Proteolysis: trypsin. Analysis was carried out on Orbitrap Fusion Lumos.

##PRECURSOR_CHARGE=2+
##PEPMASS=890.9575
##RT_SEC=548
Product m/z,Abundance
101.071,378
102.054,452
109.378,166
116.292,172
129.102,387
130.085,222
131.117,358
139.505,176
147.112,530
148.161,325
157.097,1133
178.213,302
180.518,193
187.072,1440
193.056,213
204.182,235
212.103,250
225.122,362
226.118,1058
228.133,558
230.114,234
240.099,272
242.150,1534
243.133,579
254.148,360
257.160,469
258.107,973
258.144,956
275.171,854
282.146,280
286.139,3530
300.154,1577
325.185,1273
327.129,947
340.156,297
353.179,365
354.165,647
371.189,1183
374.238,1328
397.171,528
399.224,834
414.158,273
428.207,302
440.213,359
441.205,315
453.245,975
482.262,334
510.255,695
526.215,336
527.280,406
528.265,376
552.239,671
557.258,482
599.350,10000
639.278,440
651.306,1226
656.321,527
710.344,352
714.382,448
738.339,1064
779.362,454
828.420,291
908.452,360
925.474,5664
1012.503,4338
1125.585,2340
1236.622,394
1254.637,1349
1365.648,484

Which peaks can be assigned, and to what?
mz,ion
147.112,y1 +K
275.171,y2 +Q
374.238,y3 +V
599.350,y5 +PQ
714.382,y6 +D
828.420,y7 +N
925.474,y8 +P
1012.503,y9 +S
1125.585,y10 +L
1254.637,y11 +E
157.097,b2 +VG
286.139,b3 +E
399.224,b4 +L
527.280,b5 +Q
656.321,b6 +E
130.085,y1-NH3
257.160,y2-H2O
908.452,y8-NH3
1236.622,y11-H2O
1365.648,y12-NH3
510.255,b5-NH3
129.102,a2
258.144,a3
187.072,int(GE)
212.103,int(PN)
225.122,int(EL-H2O)
226.118,int(PQ)
228.133,int(QV)
230.114,int(QE-CO)
240.099,int(QE-H2O)
242.150,int(LQ)
243.133,int(EL)
258.107,int(QE)
282.146,int(GEL-H2O)
300.154,int(GEL)
325.185,int(PQV)
327.129,int(PND)
414.158,int(SPND)
440.213,int(DPQV)
453.245,int(PQVQ)
552.239,int(PNDPQ)
651.306,int(PNDPQV)
101.071,imm(Q)
102.054,imm(E)

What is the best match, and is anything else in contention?
VGELQELSPNDPQVQK
Probability: 99%
Also possible: n/a

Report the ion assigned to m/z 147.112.
m/z 147.112 represents y1, namely the last residue (K), charge 1+.